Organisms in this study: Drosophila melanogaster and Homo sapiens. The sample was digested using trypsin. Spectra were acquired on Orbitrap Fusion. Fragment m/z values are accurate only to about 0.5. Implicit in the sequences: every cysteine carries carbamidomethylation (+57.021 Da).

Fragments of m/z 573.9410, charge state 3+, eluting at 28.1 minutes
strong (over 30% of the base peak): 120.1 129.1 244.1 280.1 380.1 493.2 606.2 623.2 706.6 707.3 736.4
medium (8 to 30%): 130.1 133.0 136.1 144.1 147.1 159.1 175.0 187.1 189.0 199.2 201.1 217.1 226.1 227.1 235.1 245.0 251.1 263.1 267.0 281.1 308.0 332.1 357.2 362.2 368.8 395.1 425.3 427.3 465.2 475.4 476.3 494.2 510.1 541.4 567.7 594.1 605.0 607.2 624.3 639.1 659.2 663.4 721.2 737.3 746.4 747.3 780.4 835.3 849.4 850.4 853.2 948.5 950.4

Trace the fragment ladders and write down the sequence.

The uncharged mass of the precursor at m/z 573.9410 (3+) is 1718.801 Da.

y ions, from the C-terminus, starting at water plus a proton (19.018):
y1 147.1: +128.1 = K/Q
y2 244.1: +97.0 = P
y3 357.2: +113.1 = L/I
y4 494.2: +137.0 = H
y5 623.2: +129.0 = E
y6 736.4: +113.2 = L/I
y7 849.4: +113.0 = L/I
MH+ exceeds the last y ion by 870.4, corresponding to a gap, left open

b ladder, read from the N-terminal end, beginning with a proton (1.007):
b2 308.0: +307.0 = perhaps C(+57.02) + F, or C(+57.02) + M(+15.99) (order unknown)
b3 395.1: +87.1 = S
b4 510.1: +115.0 = D
b5 639.1: +129.0 = E

b 639.1 plus y 849.4 differs from the neutral mass plus two protons by 232.3 = perhaps M + T (order unknown)

The steps fix <gap 307.0>SDE<gap 232.3>LLEHLP(K/Q), where a mass stands for residues that they leave open. L is written for L/I.

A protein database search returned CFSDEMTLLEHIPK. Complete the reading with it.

307.0 = C(+57.02)F (calculated 307.099)
232.3 = MT (calculated 232.088)
Total: 1718.801 Da calculated, 1718.801 Da from the precursor.

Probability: 99%
What each peak is: 120.1 [Imm-F], 129.1 [y1-H2O], 133.0 [a1], 147.1 [y1], 226.1 [y2-H2O], 244.1 [y2], 280.1 [a2], 308.0 [b2], 357.2 [y3], 368.8 [y6++], 395.1 [b3], 425.3 [y7++], 493.2 [b8++], 494.2 [y4], 510.1 [b4], 541.4 [y9++], 606.2 [y10++], 623.2 [y5], 624.3 [y5 M+1], 639.1 [b5], 663.4 [y11++], 707.3 [y12++], 736.4 [y6], 737.3 [y6 M+1], 780.4 [y13++], 849.4 [y7], 853.2 [b7-H2O]